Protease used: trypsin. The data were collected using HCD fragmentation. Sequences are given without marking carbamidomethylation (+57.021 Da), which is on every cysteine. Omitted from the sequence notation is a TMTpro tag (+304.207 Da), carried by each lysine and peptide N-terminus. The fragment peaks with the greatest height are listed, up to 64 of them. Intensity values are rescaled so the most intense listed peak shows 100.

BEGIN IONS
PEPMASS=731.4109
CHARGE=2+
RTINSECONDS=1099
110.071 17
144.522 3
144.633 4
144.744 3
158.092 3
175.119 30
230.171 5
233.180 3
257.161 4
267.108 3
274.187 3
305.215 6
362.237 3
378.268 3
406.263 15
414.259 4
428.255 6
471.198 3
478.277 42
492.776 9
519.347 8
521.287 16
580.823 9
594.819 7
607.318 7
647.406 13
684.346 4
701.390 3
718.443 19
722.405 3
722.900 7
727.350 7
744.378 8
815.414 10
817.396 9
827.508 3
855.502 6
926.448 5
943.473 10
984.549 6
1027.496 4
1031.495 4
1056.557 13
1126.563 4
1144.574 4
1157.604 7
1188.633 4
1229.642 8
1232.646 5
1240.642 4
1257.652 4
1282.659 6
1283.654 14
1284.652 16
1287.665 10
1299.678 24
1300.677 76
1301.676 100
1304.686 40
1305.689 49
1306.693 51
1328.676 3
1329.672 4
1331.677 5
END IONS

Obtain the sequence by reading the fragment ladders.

Since the precursor at m/z 731.4109 has charge 2+, its neutral mass is 1460.807 Da.

y ladder as read from the C-terminus, with water plus a proton (19.018) as the base:
y1 175.119: +156.101 = R
y2 274.187: +99.068 = V
y4 478.277: +204.090 = a gap (could be F + G, in either order)
y5 607.318: +129.041 = E
y6 744.378: +137.060 = H
y7 815.414: +71.036 = A
y8 943.473: +128.059 = Q
y9 1056.557: +113.084 = L/I
Step from the final y ion to the whole peptide (MH+): 405.26 = T with the terminal +304.21

From a start of one proton (1.007), the b ions read from the N-terminal end:
b1 406.263: +405.256 = T with the terminal +304.21
b2 519.347: +113.084 = L/I
b3 647.406: +128.059 = Q
b4 718.443: +71.037 = A
b5 855.502: +137.059 = H
b6 984.549: +129.047 = E
b8 1188.633: +204.084 = a gap (could be F + G, in either order)
What is left from the last b ion to MH+ less water: 255.17 = a gap (could be R + V, in either order)

What the steps support is TLQAHE(204.084 Da)VR; they leave the rest open. Mass does not tell L from I, so L stands for either.

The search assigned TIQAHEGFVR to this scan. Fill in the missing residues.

GF weighs 204.090, for the gap of 204.084.
Peptide mass: 1460.806 Da (calculated).

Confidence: 99%
Marked peaks: 110.071 (immonium H), 158.092 (y1-NH3+), 175.119 (y1+), 257.161 (y2-NH3+), 274.187 (y2+), 305.215 (intact tag), 378.268 (a1+), 406.263 (b1+), 428.255 (b5++), 471.198 (internal HEGF), 478.277 (y4+), 492.776 (b6++), 519.347 (b2+), 521.287 (b7++), 594.819 (b8++), 607.318 (y5+), 647.406 (b3+), 718.443 (b4+), 722.405 (parent-H2O++), 722.900 (parent-NH3++), 727.350 (y6-NH3+), 744.378 (y6+), 815.414 (y7+), 827.508 (a5+), 855.502 (b5+), 926.448 (y8-NH3+), 943.473 (y8+), 984.549 (b6+), 1056.557 (y9+), 1188.633 (b8+)